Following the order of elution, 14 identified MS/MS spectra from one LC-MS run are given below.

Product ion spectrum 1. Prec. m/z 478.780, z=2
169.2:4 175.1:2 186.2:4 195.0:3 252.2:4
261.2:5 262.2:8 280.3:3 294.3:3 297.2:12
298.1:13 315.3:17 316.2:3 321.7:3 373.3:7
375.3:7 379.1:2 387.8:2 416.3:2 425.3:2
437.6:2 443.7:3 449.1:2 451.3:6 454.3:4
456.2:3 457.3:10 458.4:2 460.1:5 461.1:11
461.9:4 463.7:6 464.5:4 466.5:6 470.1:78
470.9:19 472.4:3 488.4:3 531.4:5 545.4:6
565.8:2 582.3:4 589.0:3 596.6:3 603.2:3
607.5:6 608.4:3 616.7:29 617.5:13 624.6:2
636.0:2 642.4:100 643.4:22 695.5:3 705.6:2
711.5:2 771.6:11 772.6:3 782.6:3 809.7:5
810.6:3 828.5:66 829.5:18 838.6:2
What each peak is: 175.1 (y1), 262.2 (y2), 375.3 (y3), 488.4 (y4), 545.4 (y5), 642.4 (y6), 771.6 (y7), 828.5 (y8), 186.2 (b2), 315.3 (b3), 582.3 (b6), 695.5 (b7), 782.6 (b8), 169.2 (b2-NH3), 297.2 (b3-H2O), 298.1 (b3-NH3), 451.3 (b5-H2O), 470.1 (p-H2O^2+), 643.4 (y6 13C), 772.6 (y7 13C), 829.5 (y8 13C)
Top candidate: KGEPGLLSR - 0.95; or KGEPGLISR - 0.05
Leucine and isoleucine cannot be told apart here.
Intensity explained: 65%

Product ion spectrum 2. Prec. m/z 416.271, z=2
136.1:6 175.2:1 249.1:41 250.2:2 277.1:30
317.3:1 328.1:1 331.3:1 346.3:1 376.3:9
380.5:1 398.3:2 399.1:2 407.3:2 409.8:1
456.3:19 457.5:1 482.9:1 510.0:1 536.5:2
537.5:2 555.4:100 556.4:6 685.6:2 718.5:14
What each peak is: 456.3 (y4), 555.4 (y5), 718.5 (y6), 277.1 (b2), 376.3 (b3), 537.5 (y5-H2O), 249.1 (a2), 136.1 (Y immonium), 457.5 (y4 13C), 556.4 (y5 13C)
Top candidate: LYVPVIK - 0.98
Intensity explained: 91%

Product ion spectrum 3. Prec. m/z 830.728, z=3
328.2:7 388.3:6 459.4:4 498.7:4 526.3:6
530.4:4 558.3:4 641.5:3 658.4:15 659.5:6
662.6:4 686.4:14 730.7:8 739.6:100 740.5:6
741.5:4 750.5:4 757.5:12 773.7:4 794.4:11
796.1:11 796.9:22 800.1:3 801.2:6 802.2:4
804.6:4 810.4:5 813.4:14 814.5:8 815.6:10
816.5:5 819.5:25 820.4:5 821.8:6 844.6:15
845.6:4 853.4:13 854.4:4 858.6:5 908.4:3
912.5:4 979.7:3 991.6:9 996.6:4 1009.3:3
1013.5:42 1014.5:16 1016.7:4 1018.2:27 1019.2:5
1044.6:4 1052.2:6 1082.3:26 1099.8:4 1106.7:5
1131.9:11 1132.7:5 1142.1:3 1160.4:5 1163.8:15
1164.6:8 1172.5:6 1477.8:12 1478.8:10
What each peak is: 388.3 (y3), 459.4 (y4), 530.4 (y5), 658.4 (y6), 757.5 (y7), 844.6 (y8), 991.6 (y9), 1106.7 (y10), 662.6 (y12^2+), 1477.8 (y14), 739.6 (y14^2+), 819.5 (y15^2+), 912.5 (y16^2+), 1018.2 (y18^2+), 1082.3 (y19^2+), 1131.9 (y20^2+), 328.2 (b3), 853.4 (b7), 1013.5 (b8), 750.5 (b13^2+), 1016.7 (b18^2+), 1052.2 (b19^2+), 641.5 (y6-NH3), 810.4 (y15-H2O^2+), 1163.8 (b21-H2O^2+ or y11), 659.5 (y6 13C), 845.6 (y8 13C), 854.4 (b7 13C), 1014.5 (b8 13C), 1478.8 (y14 13C)
Top candidate: NNVKPNWC(cam)PGC(cam)GDFSVQAAIQK - 0.99
Intensity explained: 66%

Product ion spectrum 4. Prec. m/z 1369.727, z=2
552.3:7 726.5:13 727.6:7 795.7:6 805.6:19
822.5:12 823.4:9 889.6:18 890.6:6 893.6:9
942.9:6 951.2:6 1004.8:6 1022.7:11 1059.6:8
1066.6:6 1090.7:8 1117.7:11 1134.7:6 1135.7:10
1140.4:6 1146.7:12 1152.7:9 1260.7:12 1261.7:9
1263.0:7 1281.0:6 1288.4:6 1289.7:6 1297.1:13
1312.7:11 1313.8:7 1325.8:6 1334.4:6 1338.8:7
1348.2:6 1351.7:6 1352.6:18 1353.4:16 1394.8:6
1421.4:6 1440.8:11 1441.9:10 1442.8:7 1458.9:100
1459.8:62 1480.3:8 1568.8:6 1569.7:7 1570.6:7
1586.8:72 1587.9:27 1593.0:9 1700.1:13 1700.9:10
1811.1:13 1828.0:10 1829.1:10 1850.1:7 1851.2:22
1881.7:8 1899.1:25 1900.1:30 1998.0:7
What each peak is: 726.5 (y6), 889.6 (y7), 1059.6 (y9), 1146.7 (y10), 1260.7 (y11), 1458.9 (y13), 1586.8 (y14), 1700.1 (y15), 1828.0 (y16), 1899.1 (y17), 1152.7 (b12), 1281.0 (b13), 1593.0 (b16), 1850.1 (b19), 1440.8 (y13-H2O), 1568.8 (y14-H2O), 1811.1 (y16-NH3), 552.3 (b6-H2O), 822.5 (b9-H2O), 893.6 (b10-H2O), 1022.7 (b11-NH3), 1134.7 (b12-H2O), 1135.7 (b12-NH3), 727.6 (y6 13C), 890.6 (y7 13C), 1261.7 (y11 13C), 1441.9 (y13-H2O 13C), 1459.8 (y13 13C), 1587.9 (y14 13C), 1700.9 (y15 13C), 1829.1 (y16 13C), 1900.1 (y17 13C)
Top candidate: LTVAANNGVAQIKPTNSGLYTTVYDK - 0.99
Intensity explained: 67%

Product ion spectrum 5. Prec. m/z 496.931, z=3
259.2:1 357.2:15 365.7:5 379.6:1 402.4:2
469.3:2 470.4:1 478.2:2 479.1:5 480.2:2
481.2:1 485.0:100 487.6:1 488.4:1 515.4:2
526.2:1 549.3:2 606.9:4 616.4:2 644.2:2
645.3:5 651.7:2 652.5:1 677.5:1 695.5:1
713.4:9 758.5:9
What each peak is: 402.4 (y3), 713.4 (y6), 357.2 (y6^2+), 606.9 (y10^2+), 645.3 (b5-H2O), 758.5 (b6-H2O)
Top candidate: EFDDRIPTLNLR - 0.99
Intensity explained: 24%

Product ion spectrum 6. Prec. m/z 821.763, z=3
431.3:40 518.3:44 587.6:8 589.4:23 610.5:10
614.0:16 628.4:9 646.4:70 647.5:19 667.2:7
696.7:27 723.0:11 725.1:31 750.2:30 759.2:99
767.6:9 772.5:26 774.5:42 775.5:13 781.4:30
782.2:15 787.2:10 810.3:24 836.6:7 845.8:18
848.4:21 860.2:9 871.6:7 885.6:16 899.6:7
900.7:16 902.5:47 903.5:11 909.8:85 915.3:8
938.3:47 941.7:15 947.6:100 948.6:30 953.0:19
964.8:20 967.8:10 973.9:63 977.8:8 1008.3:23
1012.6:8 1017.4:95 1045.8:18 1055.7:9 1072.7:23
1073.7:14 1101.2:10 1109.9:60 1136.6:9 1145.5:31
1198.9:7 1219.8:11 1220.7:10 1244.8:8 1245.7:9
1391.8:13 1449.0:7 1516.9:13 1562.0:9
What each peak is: 431.3 (y4), 518.3 (y5), 589.4 (y6), 646.4 (y7), 774.5 (y8), 902.5 (y9), 1072.7 (y11), 1219.8 (y12), 610.5 (y12^2+), 667.2 (y13^2+), 1516.9 (y15), 759.2 (y15^2+), 848.4 (b8), 947.6 (b9), 1244.8 (b12), 1391.8 (b13), 696.7 (b13^2+), 1449.0 (b14), 725.1 (b14^2+), 1562.0 (b15), 781.4 (b15^2+), 845.8 (b16^2+), 909.8 (b17^2+), 938.3 (b18^2+), 973.9 (b19^2+), 1017.4 (b20^2+), 1045.8 (b21^2+), 1109.9 (b22^2+), 1145.5 (b23^2+), 628.4 (y7-H2O), 885.6 (y9-NH3), 1055.7 (y11-NH3), 750.2 (y15-H2O^2+), 614.0 (b12-H2O^2+), 772.5 (b15-H2O^2+), 836.6 (b16-H2O^2+), 900.7 (b17-H2O^2+), 964.8 (b19-H2O^2+), 1008.3 (b20-H2O^2+), 647.5 (y7 13C), 775.5 (y8 13C), 903.5 (y9 13C), 948.6 (b9 13C), 1073.7 (y11 13C), 1220.7 (y12 13C)
Top candidate: RTFVEGSAVPSLFGIQQGASGQAR - 0.99
Intensity explained: 87%

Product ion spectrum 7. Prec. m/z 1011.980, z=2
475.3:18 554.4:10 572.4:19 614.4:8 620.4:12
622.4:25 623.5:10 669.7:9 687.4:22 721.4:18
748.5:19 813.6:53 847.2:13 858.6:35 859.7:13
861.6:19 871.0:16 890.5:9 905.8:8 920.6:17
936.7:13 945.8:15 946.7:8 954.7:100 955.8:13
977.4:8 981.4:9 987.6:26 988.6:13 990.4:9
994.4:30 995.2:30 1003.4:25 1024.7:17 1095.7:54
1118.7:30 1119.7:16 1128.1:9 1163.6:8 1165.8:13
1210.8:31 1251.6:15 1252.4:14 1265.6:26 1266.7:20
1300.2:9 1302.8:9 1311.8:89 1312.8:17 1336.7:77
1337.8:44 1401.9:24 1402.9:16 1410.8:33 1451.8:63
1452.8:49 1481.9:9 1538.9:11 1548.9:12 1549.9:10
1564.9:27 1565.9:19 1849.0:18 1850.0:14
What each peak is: 475.3 (y3), 622.4 (y4), 721.4 (y5), 858.6 (y6), 987.6 (y7), 1118.7 (y8), 1265.6 (y9), 1336.7 (y10), 1451.8 (y11), 1564.9 (y12), 847.2 (y13^2+), 954.7 (y15^2+), 572.4 (b5), 687.4 (b6), 1302.8 (b11), 1401.9 (b12), 1548.9 (b13), 1849.0 (b15), 554.4 (b5-H2O), 1003.4 (p-H2O^2+), 623.5 (y4 13C), 859.7 (y6 13C), 988.6 (y7 13C), 1119.7 (y8 13C), 1266.7 (y9 13C), 1337.8 (y10 13C), 1402.9 (b12 13C), 1452.8 (y11 13C), 1549.9 (b13 13C), 1565.9 (y12 13C), 1850.0 (b15 13C)
Top candidate: DTNKIDAFMEHVFYHR - 0.99
Intensity explained: 57%

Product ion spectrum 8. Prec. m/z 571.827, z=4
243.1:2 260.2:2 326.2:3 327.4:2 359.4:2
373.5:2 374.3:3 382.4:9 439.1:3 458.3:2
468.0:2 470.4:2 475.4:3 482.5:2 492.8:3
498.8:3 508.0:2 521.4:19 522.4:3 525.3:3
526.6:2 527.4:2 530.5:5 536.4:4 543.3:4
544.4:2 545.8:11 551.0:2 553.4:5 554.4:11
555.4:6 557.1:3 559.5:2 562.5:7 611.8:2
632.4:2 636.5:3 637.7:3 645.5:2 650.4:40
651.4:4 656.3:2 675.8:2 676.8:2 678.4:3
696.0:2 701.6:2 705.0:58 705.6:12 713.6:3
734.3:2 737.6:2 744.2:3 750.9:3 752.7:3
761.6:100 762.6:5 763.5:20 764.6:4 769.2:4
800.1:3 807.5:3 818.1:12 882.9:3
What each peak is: 374.3 (y3), 521.4 (y4), 650.4 (y5), 763.5 (y6), 382.4 (y6^2+), 525.3 (b5), 705.0 (b13^2+), 761.6 (b14^2+), 818.1 (b15^2+), 545.8 (b15^3+), 522.4 (y4 13C), 651.4 (y5 13C), 764.6 (y6 13C)
Top candidate: KVVVVDDEKPIADILEFNLK - 0.99
Intensity explained: 64%

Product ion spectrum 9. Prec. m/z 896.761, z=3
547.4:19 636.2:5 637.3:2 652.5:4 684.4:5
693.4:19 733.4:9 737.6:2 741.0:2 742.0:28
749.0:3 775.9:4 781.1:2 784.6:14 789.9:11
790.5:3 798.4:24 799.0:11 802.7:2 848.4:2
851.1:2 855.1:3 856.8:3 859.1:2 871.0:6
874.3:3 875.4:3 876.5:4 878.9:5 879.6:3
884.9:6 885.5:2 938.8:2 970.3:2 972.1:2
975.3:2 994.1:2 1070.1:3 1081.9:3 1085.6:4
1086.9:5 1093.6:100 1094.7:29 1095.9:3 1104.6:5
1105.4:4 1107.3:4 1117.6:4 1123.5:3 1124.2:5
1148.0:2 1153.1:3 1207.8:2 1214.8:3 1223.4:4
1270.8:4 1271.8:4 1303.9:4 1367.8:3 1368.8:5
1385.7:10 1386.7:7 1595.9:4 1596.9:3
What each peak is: 1093.6 (y9), 547.4 (y9^2+), 1303.9 (y11), 1085.6 (b10), 1385.7 (b13), 693.4 (b13^2+), 742.0 (b14^2+), 1595.9 (b15), 798.4 (b15^2+), 1094.7 (y9 13C), 1386.7 (b13 13C), 1596.9 (b15 13C)
Top candidate: EGVVAVDHMFEGNPIPVNYNMMPK - 0.90
Intensity explained: 55%

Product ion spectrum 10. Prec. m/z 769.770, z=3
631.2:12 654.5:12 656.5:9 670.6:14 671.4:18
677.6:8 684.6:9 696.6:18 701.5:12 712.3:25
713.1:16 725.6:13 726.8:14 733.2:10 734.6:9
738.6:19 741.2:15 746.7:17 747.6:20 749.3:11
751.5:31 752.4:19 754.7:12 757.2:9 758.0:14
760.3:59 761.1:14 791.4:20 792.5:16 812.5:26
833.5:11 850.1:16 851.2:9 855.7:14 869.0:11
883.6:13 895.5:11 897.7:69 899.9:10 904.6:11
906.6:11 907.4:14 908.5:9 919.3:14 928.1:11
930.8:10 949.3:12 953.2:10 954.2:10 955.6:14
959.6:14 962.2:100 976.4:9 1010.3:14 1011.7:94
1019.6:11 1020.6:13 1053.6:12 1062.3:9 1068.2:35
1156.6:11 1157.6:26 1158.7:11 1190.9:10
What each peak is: 955.6 (y9), 677.6 (y13^2+), 812.5 (y16^2+), 869.0 (y17^2+), 897.7 (y18^2+), 962.2 (y19^2+), 1011.7 (y20^2+), 1068.2 (y21^2+), 883.6 (b9), 959.6 (b20^2+)
Top candidate: TAIVEGLAQAIVEGNVPAAIKDK - 0.90
Intensity explained: 33%

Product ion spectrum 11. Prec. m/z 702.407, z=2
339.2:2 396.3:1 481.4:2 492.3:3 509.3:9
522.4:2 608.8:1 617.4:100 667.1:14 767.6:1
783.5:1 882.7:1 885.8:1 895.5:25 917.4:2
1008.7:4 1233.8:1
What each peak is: 522.4 (y4), 895.5 (y7), 1008.7 (y8), 617.4 (y10^2+), 396.3 (b4), 509.3 (b5), 492.3 (b5-NH3)
Top candidate: GLPQLPYISFLR - 0.90
Intensity explained: 84%

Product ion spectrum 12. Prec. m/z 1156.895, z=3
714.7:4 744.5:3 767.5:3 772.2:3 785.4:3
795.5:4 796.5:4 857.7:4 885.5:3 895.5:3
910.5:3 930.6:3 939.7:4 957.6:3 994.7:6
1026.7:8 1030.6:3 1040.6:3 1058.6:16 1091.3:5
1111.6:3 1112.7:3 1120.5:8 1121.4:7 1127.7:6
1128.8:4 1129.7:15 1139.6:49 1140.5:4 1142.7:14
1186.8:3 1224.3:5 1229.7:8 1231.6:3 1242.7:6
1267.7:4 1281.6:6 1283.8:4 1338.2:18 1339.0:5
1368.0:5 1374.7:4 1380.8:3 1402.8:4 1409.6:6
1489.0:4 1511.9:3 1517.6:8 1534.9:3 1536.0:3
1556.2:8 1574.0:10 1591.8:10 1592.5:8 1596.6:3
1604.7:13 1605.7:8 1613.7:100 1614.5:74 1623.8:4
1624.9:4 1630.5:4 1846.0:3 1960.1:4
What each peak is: 795.5 (y6), 910.5 (y7), 1281.6 (y10), 1409.6 (y11), 1623.8 (y13), 1120.5 (y19^2+), 744.5 (b6), 857.7 (b7), 1229.7 (b10), 1846.0 (b16), 1030.6 (b18^2+), 1613.7 (b27^2+), 1604.7 (b27-H2O^2+ or b27-NH3^2+), 1624.9 (y13 13C)
Top candidate: TPFRELIEQDESITSVLTKEELDEC(cam)FDPK - 0.90
Intensity explained: 30%

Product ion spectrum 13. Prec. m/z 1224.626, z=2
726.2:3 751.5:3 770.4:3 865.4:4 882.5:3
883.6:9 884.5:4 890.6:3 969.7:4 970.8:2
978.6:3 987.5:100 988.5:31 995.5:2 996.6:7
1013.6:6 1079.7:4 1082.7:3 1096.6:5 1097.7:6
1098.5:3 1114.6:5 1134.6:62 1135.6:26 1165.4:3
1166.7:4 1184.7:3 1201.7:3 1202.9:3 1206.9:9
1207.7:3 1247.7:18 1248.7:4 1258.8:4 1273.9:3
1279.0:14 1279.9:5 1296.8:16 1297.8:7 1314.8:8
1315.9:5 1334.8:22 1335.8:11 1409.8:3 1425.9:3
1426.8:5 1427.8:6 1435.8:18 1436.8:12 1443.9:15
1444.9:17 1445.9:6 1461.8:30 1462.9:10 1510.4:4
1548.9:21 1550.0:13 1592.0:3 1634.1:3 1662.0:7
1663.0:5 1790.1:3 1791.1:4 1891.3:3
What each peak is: 890.6 (y9), 987.5 (y10), 1134.6 (y11), 1247.7 (y12), 1334.8 (y13), 1435.8 (y14), 1548.9 (y15), 1662.0 (y16), 1790.1 (y17), 1013.6 (b9), 1114.6 (b10), 1201.7 (b11), 1314.8 (b12), 1461.8 (b13), 770.4 (b7-NH3), 882.5 (b8-H2O), 883.6 (b8-NH3), 995.5 (b9-H2O), 996.6 (b9-NH3), 1096.6 (b10-H2O), 1097.7 (b10-NH3), 1184.7 (b11-NH3), 1296.8 (b12-H2O), 1443.9 (b13-H2O), 1444.9 (b13-NH3), 884.5 (b8-NH3 13C), 988.5 (y10 13C), 1098.5 (b10-NH3 13C), 1135.6 (y11 13C), 1248.7 (y12 13C), 1315.9 (b12 13C), 1335.8 (y13 13C), 1436.8 (y14 13C), 1445.9 (b13-NH3 13C), 1462.9 (b13 13C), 1550.0 (y15 13C), 1663.0 (y16 13C)
Top candidate: NNTDLTQILTSLFPC(cam)GSITGAPK - 0.90
Intensity explained: 82%

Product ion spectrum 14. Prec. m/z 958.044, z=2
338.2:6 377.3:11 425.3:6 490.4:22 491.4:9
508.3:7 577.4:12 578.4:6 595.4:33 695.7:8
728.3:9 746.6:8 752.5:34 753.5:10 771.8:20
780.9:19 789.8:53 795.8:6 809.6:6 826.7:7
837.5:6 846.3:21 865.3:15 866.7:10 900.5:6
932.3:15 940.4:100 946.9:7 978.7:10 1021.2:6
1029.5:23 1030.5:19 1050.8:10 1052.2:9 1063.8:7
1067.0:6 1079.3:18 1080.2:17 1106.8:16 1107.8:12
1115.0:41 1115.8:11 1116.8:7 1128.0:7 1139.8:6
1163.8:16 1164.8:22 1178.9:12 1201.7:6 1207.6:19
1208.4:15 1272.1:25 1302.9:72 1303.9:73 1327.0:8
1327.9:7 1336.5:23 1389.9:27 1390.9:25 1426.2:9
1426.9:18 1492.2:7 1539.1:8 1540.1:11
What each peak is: 377.3 (y3), 490.4 (y4), 752.5 (y6), 978.7 (y8), 1106.8 (y9), 1302.9 (y11), 1389.9 (y12), 695.7 (y12^2+), 789.8 (y14^2+), 846.3 (y15^2+), 338.2 (b3), 425.3 (b4), 809.6 (b8), 1050.8 (b10), 1163.8 (b11), 1539.1 (b14), 508.3 (b5-H2O), 595.4 (b6-H2O), 491.4 (y4 13C), 753.5 (y6 13C), 1107.8 (y9 13C), 1303.9 (y11 13C), 1390.9 (y12 13C)
Top candidate: (pyro)-QIISTSPVQIIYVLTEK - 0.99
Intensity explained: 45%

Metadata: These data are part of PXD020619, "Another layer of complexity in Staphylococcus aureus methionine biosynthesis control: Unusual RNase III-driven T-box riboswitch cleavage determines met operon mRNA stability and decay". Derived from Staphylococcus aureus subsp. aureus str. Newman. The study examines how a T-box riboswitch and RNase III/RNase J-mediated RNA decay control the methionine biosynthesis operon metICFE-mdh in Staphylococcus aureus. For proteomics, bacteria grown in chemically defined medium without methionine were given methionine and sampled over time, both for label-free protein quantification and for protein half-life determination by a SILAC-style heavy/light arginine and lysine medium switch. Sample conditions: strain: Newman; material: cells; medium: chemically defined medium without methionine; treatment: methionine addition after methionine deprivation; dose: 10 mM methionine; time: 240 min after methionine addition; method: Orbitrap Elite, label-free. Digestion: trypsin. The method of fragmentation was CID. Fragments were measured at unit resolution, so match them within 0.5 m/z.